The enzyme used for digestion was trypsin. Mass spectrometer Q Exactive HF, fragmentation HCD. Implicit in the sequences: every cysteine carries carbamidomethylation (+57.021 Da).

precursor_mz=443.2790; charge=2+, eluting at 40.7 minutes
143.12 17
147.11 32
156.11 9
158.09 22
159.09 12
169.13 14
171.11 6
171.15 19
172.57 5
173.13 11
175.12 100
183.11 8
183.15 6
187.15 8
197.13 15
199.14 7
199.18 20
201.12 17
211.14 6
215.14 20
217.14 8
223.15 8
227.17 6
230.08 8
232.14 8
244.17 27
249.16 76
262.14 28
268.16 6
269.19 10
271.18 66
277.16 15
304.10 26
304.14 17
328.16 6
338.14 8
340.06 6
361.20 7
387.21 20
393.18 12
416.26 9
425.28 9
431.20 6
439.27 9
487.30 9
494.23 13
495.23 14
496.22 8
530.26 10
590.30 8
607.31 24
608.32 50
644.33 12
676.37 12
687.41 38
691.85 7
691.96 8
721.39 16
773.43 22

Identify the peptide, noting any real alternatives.
1. VVSIAAGLR | good

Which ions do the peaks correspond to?
y1-NH3 = 158.09; a2 = 171.15; y1 = 175.12; b2 = 199.14; b3-H2O = 268.16; y2-NH3 = 271.18; y4 = 416.26; y5 = 487.30; y7 = 687.41